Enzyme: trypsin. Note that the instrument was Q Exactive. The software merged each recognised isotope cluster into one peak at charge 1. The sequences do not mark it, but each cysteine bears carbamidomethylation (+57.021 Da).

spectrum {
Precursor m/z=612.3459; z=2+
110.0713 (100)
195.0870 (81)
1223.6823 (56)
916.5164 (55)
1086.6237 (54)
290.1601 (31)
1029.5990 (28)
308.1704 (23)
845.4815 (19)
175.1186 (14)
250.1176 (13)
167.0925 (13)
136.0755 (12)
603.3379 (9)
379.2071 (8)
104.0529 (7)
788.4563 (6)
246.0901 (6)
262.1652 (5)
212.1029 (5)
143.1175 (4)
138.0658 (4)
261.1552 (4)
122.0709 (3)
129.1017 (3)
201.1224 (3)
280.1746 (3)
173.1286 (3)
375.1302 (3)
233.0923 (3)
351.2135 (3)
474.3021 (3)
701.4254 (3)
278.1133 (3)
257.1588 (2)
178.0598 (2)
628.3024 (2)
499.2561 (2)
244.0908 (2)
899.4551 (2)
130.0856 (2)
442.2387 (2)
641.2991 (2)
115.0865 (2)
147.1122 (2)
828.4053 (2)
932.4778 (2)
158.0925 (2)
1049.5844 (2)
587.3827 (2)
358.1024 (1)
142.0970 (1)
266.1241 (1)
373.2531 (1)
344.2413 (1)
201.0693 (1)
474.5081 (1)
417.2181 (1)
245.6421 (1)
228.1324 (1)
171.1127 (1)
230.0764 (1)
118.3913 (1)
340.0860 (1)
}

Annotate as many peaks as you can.
imm. H 110.07
internal GI-CO 143.12
y1-NH3 158.09
a2 167.09
internal GI 171.11
internal TV-CO 173.13
y1 175.12
b2 195.09
internal TV 201.12
internal NI 228.13
y2-NH3 257.16
a3 280.17
b3-H2O 290.16
b3 308.17
y6^2+ 351.21
y3 373.25
b4 379.21
b9-H2O^2+ 417.22
y4 474.30
y5 587.38
prec-H2O^2+ 603.34
y6 701.43
y7 788.46
y8 845.48
y9 916.52
y10 1029.60
y11 1086.62
prec 1223.68

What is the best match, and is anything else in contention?
HGIAGSNITVVR, 0.99

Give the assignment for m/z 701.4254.
Assignment for m/z 701.4254: y6, i.e. the last 6 residues (NITVVR), charge 1+.

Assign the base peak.
At m/z 110.0713: imm. H, corresponding to the immonium ion of histidine.

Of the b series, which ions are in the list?
b2, b3 and b4.

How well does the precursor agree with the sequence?
The theoretical m/z is 612.3464, which gives an error of -0.8 ppm.